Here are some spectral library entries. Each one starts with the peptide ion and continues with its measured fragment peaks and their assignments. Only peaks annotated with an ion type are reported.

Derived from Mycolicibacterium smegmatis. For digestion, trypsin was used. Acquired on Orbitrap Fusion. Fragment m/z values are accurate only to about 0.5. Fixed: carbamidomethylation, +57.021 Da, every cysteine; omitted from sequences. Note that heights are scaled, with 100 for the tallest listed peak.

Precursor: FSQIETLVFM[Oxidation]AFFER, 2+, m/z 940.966
175.14 71 y1
235.00 30 b2
304.12 21 y2
345.14 100 b3-H2O
363.12 79 b3
448.26 21 a4
451.32 42 y3
458.18 23 b4-H2O
476.20 32 b4
598.20 33 y4
652.36 20 y5-NH3
669.30 24 y5
802.46 23 b7-NH3
816.38 25 y6
963.44 48 y7
964.48 37 y7 13C
1062.47 58 y8
1063.53 44 y8 13C
1175.61 32 y9
1176.53 23 y9 13C
1212.64 96 b10
1213.69 60 b10 13C
1276.62 34 y10
Probability correct: 99%

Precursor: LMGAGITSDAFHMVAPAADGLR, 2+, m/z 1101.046
175.18 60 y1
217.18 18 a2
245.18 15 b2
302.22 17 b3
345.22 100 y3
402.29 18 a5
430.23 21 b5
460.26 17 y4
515.30 29 a6
569.47 19 y11++
682.43 19 y7-NH3
699.37 66 y7
770.49 64 y8
830.21 18 y16++
869.51 52 y9
870.48 24 y9 13C
899.43 22 b10-H2O
979.16 44 y20++
1000.60 42 y10
1001.56 27 y10 13C
1137.66 54 y11
1138.72 25 y11 13C
1201.61 16 b12
Probability correct: 99%